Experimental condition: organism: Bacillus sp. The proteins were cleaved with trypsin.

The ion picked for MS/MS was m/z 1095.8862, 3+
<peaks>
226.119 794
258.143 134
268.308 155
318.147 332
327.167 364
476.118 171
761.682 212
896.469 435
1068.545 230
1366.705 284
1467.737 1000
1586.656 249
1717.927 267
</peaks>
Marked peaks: 896.469 [y7]; 1068.545 [y9 +TA]; 1366.705 [y12 +GQL]; 1467.737 [y13 +T]; 1717.927 [y15 +HL]; 226.119 [int. PQ]; 327.167 [int. PQT]
Proposed sequence: VDPQTGEVIDQGTLDHLTGQLTAFGEFIQR
Est. probability: 0.60